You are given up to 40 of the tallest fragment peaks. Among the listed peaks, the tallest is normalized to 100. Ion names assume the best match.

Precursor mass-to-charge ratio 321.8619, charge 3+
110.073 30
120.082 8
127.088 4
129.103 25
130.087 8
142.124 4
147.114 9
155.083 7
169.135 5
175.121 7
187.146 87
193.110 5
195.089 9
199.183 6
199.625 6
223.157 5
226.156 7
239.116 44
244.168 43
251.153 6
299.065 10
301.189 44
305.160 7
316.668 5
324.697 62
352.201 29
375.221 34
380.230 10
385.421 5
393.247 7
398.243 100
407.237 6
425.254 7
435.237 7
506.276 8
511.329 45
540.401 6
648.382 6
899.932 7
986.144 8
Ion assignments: 110.073 = Imm-H, 127.088 = int(PG-CO), 129.103 = y1-H2O, 130.087 = y1-NH3, 147.114 = y1, 155.083 = int(PG), 187.146 = a2, 199.625 = y4^2+, 223.157 = int(HL-CO), 226.156 = y2-H2O, 239.116 = int(TH), 244.168 = y2, 251.153 = int(HL), 301.189 = y3, 324.697 = y6^2+, 352.201 = int(LTH), 375.221 = y7^2+, 380.230 = y4-H2O, 398.243 = y4, 435.237 = b4-H2O, 511.329 = y5, 648.382 = y6
Match: TLTHLPGPK, probability 99%
Modifications: none
Formula: C44H74N12O12
Theoretical neutral mass: 962.5549 Da
Error: +9.3 ppm
Cleavages seen: 7 of 8
From protein: 5-hydroxytryptamine receptor 3C (HTR3C, Q8WXA8)
Organism: Homo sapiens
Precursor neutral mass: 962.564 Da
Residues the ladder does not order: T1-L2

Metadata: The sample was sourced from Homo sapiens. Frag. method: HCD.